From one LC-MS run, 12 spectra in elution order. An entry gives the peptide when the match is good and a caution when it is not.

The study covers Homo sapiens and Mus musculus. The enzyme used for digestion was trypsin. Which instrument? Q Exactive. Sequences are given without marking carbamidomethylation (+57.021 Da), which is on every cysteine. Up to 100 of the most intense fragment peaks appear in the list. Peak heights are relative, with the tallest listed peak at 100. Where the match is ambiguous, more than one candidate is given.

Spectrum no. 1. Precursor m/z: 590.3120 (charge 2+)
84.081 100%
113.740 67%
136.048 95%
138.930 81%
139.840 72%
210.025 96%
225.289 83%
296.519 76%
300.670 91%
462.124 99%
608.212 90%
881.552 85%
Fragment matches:
608.212	b(5)
84.081	K-17 immonium
Rank 1: DFESEKRLR, less likely, 30%

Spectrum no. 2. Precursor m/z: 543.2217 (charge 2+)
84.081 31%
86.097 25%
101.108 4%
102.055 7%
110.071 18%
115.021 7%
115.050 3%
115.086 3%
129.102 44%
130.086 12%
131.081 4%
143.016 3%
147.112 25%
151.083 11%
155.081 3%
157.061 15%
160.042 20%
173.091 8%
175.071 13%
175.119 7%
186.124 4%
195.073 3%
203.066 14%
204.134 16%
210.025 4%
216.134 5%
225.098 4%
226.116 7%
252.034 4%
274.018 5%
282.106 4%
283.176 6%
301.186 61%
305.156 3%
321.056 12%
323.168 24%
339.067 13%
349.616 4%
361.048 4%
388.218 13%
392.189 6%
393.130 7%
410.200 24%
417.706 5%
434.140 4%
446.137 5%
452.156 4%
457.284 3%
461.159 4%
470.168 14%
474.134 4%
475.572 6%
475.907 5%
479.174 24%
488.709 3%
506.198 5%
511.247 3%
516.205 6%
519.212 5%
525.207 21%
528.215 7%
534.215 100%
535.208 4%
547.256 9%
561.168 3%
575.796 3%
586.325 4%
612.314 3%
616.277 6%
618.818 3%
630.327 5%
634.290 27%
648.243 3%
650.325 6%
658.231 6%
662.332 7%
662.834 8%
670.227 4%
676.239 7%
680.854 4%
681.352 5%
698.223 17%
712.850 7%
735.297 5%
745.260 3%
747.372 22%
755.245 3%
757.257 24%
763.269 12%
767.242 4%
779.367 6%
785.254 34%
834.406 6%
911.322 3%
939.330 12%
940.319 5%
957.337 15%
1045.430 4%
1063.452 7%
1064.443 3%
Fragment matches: no ion series assigned
Rank 1: not identified

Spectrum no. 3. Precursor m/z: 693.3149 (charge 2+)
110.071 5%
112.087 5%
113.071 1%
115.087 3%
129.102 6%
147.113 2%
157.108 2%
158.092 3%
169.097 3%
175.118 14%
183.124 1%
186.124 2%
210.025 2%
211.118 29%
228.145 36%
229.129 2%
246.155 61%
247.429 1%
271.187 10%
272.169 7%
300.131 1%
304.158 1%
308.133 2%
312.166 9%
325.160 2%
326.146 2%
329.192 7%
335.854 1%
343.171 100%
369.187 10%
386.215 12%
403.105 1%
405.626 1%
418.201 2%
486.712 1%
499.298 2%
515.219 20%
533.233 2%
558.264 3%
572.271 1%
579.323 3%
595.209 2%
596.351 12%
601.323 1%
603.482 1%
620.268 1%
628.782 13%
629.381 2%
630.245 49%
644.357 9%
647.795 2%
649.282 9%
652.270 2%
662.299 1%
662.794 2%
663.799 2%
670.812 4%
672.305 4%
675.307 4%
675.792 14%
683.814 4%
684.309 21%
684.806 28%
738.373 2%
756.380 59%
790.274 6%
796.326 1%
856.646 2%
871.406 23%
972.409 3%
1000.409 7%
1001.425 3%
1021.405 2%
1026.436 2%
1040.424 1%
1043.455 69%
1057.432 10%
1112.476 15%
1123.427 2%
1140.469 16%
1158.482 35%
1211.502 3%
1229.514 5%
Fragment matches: no ion series assigned
Rank 1: none found

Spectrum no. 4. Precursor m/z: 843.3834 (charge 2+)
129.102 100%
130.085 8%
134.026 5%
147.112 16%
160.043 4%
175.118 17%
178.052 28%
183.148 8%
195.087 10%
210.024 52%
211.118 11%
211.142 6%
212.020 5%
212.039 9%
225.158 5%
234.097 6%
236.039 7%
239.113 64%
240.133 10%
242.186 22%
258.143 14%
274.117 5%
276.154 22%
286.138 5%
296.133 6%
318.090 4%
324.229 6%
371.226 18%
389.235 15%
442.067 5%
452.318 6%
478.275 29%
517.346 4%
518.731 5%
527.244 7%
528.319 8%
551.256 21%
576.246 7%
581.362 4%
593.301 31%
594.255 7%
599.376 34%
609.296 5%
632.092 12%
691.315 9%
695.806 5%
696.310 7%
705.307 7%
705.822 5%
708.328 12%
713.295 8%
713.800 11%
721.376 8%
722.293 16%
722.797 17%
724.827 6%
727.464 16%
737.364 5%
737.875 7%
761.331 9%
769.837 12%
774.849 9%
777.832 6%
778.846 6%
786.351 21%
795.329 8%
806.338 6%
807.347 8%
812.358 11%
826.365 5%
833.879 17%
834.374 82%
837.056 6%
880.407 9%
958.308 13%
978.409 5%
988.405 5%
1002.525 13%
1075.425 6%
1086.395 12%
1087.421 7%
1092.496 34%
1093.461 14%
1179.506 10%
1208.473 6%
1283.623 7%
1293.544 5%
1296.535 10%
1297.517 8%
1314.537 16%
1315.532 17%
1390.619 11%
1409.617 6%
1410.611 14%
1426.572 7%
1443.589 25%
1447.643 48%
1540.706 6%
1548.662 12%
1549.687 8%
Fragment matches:
175.118	y(1)
478.275	y(4)
593.301	y(5)
239.113	b(2)
296.133	b(3)
594.255	b(6)
691.315	b(7)
806.338	b(8)
576.246	b(6)-18
1075.425	b(11)-17
211.118	a(2)
833.879	prec-18^2+
834.374	prec-17^2+
807.347	b(8) M+1
Rank 1: HTGPNSPDTANDGFVR picked at isotope +1, more likely than not, 80%

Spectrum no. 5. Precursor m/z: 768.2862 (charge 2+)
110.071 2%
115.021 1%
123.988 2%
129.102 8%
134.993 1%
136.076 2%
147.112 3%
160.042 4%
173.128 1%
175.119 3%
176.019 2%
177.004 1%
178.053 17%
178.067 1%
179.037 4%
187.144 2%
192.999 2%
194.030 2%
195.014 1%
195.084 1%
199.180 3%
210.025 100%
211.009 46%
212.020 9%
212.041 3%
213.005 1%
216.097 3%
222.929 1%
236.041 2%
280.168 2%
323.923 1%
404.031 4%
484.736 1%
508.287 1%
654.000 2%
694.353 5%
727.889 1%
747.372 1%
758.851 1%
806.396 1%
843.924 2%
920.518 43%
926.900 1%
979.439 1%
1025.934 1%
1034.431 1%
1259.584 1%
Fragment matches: no ion series assigned
Rank 1: unidentified

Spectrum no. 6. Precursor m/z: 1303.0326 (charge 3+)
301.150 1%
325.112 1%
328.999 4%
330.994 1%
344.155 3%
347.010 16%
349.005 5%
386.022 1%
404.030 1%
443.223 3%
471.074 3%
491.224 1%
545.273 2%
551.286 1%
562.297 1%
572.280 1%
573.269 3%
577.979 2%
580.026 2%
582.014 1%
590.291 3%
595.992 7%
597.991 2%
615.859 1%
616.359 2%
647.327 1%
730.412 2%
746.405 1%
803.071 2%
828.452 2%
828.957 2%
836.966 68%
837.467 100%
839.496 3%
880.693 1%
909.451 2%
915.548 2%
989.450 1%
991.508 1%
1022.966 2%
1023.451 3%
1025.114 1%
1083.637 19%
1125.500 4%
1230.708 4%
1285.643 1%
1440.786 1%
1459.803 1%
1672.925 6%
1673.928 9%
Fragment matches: no ion series assigned
Rank 1: none found

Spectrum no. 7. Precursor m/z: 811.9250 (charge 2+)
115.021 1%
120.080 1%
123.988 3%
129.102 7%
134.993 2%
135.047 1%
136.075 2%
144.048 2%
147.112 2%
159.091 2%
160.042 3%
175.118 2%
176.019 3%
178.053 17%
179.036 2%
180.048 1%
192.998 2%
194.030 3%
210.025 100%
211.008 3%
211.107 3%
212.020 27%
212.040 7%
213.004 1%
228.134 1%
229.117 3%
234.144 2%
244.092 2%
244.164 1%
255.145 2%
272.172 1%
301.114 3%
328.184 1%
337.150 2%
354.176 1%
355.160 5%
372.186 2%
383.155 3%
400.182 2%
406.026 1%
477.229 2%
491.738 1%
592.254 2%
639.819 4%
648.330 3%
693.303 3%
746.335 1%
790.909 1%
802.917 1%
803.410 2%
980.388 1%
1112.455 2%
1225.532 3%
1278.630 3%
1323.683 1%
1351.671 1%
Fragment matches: no ion series assigned
Rank 1: unidentified

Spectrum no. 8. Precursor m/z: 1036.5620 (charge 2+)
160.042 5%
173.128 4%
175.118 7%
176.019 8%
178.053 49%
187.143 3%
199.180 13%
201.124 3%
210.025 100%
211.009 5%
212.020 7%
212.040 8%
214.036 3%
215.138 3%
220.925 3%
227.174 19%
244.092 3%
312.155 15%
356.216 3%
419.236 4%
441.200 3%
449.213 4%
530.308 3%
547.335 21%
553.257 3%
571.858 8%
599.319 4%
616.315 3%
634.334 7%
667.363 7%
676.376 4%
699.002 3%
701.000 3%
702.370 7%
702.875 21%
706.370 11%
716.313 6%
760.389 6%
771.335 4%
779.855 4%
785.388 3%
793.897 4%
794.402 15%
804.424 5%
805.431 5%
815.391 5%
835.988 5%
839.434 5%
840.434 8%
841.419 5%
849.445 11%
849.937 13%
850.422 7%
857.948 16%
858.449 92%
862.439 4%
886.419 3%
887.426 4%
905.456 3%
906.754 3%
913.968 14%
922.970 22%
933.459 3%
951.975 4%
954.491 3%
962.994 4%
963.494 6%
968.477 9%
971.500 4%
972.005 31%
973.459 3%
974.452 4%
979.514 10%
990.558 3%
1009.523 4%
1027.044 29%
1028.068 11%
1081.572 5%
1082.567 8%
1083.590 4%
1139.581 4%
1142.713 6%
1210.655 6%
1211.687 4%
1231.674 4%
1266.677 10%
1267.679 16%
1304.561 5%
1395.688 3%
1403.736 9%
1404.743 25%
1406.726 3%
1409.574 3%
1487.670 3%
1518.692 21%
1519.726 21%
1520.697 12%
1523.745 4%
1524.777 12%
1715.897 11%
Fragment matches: no ion series assigned
Rank 1: no confident match

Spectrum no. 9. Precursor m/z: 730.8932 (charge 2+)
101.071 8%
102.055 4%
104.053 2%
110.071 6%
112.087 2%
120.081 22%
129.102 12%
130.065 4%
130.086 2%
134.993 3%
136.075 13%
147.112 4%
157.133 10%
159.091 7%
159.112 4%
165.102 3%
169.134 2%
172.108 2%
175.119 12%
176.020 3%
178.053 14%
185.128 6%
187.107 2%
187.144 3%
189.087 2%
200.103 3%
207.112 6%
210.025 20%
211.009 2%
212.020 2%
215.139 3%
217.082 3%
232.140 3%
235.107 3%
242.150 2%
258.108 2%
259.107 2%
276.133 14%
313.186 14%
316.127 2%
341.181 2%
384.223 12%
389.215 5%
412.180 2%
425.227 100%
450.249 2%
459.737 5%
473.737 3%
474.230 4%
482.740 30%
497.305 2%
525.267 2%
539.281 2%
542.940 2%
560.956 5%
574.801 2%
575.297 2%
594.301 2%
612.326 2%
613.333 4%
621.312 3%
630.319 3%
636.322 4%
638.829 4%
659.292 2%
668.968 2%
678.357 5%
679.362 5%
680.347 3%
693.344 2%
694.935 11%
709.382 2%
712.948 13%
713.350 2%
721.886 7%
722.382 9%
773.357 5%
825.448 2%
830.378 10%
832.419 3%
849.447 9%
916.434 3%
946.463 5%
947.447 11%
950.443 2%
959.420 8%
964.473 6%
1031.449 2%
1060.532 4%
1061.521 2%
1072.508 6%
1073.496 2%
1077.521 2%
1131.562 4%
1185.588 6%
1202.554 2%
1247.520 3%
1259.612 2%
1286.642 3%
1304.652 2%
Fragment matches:
147.112	y(1)
849.447	y(8)
425.227	y(8)^2+
964.473	y(9)
482.740	y(9)^2+
539.281	y(10)^2+
574.801	y(11)^2+
242.150	b(2)
313.186	b(3)
384.223	b(4)
497.305	b(5)
825.448	b(9)
129.102	y(1)-18
130.086	y(1)-17
832.419	y(8)-17
946.463	y(9)-18
947.447	y(9)-17
473.737	y(9)-18^2+
474.230	y(9)-17^2+
1060.532	y(10)-17
1131.562	y(11)-17
721.886	prec-18^2+
722.382	prec-17^2+
157.133	internal-AL-28
185.128	internal-AL
258.108	internal-DAA
102.055	E immonium
104.053	M immonium
575.297	y(11)^2+ M+1
Rank 1: (ac)-AKAALDAAAKEMTK, about even, 60%; or AK(ac)AALDAAAKEMTK, less likely, 20%
The peaks do not settle the modification site.

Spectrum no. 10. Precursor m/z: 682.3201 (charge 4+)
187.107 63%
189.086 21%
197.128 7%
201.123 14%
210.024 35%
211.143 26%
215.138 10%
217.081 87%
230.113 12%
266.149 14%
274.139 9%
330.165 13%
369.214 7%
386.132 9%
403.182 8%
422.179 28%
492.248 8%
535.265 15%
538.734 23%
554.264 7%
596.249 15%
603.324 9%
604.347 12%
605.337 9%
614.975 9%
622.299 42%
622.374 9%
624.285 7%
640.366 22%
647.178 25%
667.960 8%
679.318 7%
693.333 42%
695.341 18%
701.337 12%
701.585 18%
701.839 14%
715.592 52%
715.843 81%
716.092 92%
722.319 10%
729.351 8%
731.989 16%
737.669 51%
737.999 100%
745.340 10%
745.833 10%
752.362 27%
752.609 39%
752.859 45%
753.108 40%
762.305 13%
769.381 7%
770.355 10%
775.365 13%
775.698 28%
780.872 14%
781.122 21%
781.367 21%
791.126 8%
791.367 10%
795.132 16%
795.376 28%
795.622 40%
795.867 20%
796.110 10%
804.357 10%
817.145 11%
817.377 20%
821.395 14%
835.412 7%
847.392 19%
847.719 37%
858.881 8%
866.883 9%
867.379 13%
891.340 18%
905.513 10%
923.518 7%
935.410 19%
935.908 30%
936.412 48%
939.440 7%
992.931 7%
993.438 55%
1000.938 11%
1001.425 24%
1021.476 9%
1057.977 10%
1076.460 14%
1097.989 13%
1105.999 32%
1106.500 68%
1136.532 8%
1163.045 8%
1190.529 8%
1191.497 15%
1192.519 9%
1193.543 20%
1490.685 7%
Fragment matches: no ion series assigned
Rank 1: no confident match

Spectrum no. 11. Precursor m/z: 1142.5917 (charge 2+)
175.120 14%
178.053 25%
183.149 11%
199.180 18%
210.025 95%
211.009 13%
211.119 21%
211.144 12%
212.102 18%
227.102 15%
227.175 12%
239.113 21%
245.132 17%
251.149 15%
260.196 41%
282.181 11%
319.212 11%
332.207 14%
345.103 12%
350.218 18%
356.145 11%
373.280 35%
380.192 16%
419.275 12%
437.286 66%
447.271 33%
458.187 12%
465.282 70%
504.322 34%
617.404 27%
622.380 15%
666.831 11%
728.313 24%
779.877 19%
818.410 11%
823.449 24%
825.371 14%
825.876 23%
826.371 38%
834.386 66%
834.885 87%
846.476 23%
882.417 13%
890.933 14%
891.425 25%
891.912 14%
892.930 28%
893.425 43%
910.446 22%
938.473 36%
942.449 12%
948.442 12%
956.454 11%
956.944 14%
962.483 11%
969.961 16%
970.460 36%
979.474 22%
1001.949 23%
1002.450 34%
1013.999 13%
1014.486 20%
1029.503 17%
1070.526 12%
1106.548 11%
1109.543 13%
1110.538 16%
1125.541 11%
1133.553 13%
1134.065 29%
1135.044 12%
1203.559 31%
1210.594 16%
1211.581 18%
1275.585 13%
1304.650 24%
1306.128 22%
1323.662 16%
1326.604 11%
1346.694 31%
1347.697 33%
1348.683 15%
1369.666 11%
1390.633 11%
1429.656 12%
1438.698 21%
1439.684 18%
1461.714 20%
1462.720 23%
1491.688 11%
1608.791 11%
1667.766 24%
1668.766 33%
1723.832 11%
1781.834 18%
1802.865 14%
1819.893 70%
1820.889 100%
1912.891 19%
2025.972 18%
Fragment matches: no ion series assigned
Rank 1: no peptide assigned

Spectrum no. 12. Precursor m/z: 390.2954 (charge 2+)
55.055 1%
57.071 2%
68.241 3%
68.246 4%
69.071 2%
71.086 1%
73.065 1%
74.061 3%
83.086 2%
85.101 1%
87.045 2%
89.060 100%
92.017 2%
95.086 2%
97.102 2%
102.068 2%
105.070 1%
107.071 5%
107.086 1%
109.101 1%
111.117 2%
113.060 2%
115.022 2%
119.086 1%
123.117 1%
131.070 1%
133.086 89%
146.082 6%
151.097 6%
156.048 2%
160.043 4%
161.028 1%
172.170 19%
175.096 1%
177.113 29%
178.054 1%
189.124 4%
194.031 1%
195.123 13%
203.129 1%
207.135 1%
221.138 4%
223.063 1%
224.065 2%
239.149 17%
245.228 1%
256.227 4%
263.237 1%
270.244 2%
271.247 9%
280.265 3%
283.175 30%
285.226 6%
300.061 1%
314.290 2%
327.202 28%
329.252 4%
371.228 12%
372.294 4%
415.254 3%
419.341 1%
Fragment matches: no ion series assigned
Rank 1: unassigned